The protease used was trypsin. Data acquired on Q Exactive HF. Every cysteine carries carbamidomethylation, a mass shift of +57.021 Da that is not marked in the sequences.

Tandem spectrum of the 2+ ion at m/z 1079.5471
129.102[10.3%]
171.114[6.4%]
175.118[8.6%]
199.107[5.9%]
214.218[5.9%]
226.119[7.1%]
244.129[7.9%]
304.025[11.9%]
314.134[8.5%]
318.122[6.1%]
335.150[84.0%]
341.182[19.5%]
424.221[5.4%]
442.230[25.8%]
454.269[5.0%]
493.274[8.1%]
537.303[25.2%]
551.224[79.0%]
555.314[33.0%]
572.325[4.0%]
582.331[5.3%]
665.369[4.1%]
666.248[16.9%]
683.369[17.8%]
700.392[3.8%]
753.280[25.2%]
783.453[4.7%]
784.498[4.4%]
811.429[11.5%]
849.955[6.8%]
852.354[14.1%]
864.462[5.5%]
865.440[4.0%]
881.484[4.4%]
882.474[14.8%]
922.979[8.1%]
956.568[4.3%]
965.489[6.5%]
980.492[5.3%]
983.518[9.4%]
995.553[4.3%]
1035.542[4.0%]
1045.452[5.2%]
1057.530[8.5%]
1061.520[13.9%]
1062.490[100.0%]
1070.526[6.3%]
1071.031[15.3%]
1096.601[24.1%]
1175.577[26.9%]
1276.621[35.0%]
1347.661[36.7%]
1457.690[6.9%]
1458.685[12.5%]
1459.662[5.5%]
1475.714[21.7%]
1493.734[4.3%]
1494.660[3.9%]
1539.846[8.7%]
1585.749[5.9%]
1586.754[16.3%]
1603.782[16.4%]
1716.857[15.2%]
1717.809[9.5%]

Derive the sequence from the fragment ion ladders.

At charge 2+, a precursor m/z of 1079.5471 gives a neutral mass of 2157.080 Da.

y series, C-terminal end first, starting from the mass of water plus a proton (19.018):
y1 175.118: +156.100 = R
y2 335.150: +160.032 = C(+57.02)
y4 551.224: +216.074 = a gap that could be D + T, or E + S
y5 666.248: +115.024 = possibly D
y6 753.280: +87.032 = S
y7 852.354: +99.074 = V
y9 1062.490: +210.136 = a gap that could be L/I + P
y10 1175.577: +113.087 = L/I
y11 1276.621: +101.044 = T
y12 1347.661: +71.040 = A
y13 1475.714: +128.053 = Q
y14 1603.782: +128.068 = Q
y15 1716.857: +113.075 = L/I
Gap between the last y ion and the whole peptide (MH+): 441.23 = a gap, not read here

b-ion series, N-terminus onward, starting at 1.007 (a proton):
b2 199.107: +198.100 = a gap that could be P + T
b3 314.134: +115.027 = D
b4 442.230: +128.096 = K
b5 555.314: +113.084 = L/I
b6 683.369: +128.055 = Q
b7 811.429: +128.060 = Q
b8 882.474: +71.045 = A
b9 983.518: +101.044 = T
b10 1096.601: +113.083 = L/I

Combined: [198.100]DKLQQATL[210.136]VS[115.024][216.074]CR. These steps give only the mass of each gap. Read L as L or I.

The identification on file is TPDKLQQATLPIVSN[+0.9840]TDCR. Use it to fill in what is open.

- TP: calculated 198.100, observed 198.100
- PI: calculated 210.137, observed 210.136
- N[+0.9840]: calculated 115.027, observed 115.024
- TD: calculated 216.075, observed 216.074
Calculated mass 2157.074 Da; observed 2157.080 Da.

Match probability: 99%
Peak annotations:
175.118,y1
335.150,y2
551.224,y4
666.248,y5
753.280,y6
852.354,y7
1062.490,y9
1175.577,y10
1276.621,y11
1347.661,y12
1475.714,y13
1603.782,y14
1716.857,y15
922.979,y16^2
980.492,y17^2
199.107,b2
314.134,b3
442.230,b4
555.314,b5
683.369,b6
811.429,b7
882.474,b8
983.518,b9
1096.601,b10
318.122,y2-17
1045.452,y9-17
1457.690,y13-18
1458.685,y13-17
1585.749,y14-18
1586.754,y14-17
424.221,b4-18
537.303,b5-18
665.369,b6-18
864.462,b8-18
865.440,b8-17
171.114,a2
1070.526,prec-18^2
1071.031,prec-17^2
244.129,internal-DK
341.182,internal-PDK
454.269,internal-PDKL